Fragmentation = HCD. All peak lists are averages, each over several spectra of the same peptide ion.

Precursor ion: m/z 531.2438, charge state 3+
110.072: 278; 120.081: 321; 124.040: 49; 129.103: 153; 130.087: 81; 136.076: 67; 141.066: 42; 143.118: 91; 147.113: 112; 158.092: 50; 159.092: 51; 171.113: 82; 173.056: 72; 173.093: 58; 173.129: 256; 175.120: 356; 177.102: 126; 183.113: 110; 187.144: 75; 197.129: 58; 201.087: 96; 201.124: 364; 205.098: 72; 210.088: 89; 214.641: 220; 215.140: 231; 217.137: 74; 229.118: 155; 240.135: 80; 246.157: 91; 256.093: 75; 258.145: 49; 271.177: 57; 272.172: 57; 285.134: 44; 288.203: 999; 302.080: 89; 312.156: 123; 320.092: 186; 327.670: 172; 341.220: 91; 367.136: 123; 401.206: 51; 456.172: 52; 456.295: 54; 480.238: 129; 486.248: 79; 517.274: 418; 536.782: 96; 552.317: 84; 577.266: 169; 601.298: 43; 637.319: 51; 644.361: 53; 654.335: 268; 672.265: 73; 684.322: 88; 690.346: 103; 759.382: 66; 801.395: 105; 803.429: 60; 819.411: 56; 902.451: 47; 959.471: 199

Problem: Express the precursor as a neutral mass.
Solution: It is 1590.710 Da, since (m/z − 1.00728) × 3 gives that value.

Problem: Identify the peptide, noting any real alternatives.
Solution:
1) DGM[+15.9949]AEIGTFHGGDLR, secure

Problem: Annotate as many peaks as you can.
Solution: H immonium at 110.072, F immonium at 120.081, IG-CO internal at 143.118, y1-NH3 at 158.092, IG internal at 171.113, b2 at 173.056, AE-CO internal at 173.093, y1 at 175.120, AE internal at 201.087, DL-CO internal at 201.124, DL internal at 229.118, b3-CH4SO at 256.093, y2-NH3 at 271.177, FH internal at 285.134, y2 at 288.203, b3-H2O at 302.080, b3 at 320.092, y6(2+) at 327.670, HGGD internal at 367.136, y7(2+) at 401.206, b5-CH4SO at 456.172, y9(2+) at 480.238, y5 at 517.274, y10(2+) at 536.782, y11(2+) at 601.298, y6 at 654.335, b7-H2O at 672.265, y7 at 801.395, y8 at 902.451, y9 at 959.471